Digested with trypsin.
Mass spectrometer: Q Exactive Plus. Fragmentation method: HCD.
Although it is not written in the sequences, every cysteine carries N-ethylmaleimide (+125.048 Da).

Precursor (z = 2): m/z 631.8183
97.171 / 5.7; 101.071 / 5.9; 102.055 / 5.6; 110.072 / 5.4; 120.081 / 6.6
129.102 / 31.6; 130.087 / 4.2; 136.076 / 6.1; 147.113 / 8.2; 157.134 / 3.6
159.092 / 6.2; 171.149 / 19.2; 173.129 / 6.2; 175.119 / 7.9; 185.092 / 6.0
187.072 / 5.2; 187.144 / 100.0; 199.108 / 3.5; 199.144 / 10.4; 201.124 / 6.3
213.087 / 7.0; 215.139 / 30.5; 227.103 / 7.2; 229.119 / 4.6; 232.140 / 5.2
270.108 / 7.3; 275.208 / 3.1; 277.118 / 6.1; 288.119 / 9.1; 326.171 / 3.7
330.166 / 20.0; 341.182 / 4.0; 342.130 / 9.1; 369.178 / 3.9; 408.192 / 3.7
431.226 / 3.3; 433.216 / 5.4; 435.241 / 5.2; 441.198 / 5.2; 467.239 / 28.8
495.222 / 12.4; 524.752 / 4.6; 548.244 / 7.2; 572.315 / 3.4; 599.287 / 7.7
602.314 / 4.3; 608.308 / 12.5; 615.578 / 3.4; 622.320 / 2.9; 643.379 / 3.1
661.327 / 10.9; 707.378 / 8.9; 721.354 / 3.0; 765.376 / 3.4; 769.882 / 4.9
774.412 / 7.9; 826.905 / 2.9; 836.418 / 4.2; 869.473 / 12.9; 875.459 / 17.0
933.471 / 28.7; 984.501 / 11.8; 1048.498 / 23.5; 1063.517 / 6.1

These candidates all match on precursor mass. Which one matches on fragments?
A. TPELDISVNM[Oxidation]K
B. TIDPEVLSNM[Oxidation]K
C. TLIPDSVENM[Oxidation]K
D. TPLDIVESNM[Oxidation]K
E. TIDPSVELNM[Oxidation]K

TIDPEVLSNM[Oxidation]K, choice B. Counting the matched b and y ions gives 4 for A, 12 for B, 5 for C, 5 for D and 9 for E.

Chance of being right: 99%
Peak labels: y1 (147.113), y3 (408.192), y4 (495.222), y5 (608.308), y6 (707.378), y7 (836.418), y8 (933.471), y8++ (467.239), y9 (1048.498), y9++ (524.752), b2 (215.139), b3 (330.166), y1-H2O (129.102), y1-NH3 (130.087), y2-NH3 (277.118), y4-CH4SO (431.226), y6-CH4SO (643.379), y8-CH4SO (869.473), y8-CH4SO++ (435.241), y9-CH4SO (984.501), a2 (187.144), LS-CO internal (173.129), DP-CO internal (185.092), PE-CO internal (199.108), LS internal (201.124), DP internal (213.087), PE internal (227.103), ID internal (229.119), IDP internal (326.171), DPE internal (342.130), DPEV internal (441.198), immonium E (102.055)